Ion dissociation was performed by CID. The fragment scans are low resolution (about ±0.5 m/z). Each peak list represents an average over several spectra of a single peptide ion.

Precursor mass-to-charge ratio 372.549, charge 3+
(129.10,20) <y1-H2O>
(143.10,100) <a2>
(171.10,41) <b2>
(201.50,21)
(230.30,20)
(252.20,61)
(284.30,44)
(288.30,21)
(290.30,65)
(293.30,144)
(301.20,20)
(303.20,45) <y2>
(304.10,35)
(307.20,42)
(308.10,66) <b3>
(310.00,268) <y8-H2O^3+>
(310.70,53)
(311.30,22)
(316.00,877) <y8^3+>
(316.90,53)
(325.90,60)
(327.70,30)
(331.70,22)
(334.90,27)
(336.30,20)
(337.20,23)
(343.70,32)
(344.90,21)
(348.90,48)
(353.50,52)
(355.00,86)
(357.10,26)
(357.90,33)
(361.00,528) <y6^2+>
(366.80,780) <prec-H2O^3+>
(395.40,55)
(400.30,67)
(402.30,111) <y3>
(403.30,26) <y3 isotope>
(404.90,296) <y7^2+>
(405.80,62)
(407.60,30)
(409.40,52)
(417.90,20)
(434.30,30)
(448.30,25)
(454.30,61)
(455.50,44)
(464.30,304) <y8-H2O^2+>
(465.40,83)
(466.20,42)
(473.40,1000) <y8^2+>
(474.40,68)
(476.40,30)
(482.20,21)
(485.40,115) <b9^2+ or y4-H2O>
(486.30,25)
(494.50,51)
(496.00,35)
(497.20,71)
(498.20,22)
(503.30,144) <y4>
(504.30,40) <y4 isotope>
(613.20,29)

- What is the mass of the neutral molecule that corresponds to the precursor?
  The calculation (m/z − 1.00728) × 3 returns 1114.625 Da.

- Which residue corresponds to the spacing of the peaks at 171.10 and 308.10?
  The two peaks differ by 137.00; this matches histidine (H), residue mass 137.06.

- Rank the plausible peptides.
  #1 GLHSAFTVRK - 99%

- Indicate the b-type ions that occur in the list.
  b2 and b3.

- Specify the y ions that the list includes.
  y2, y3, y4, y6, y7 and y8.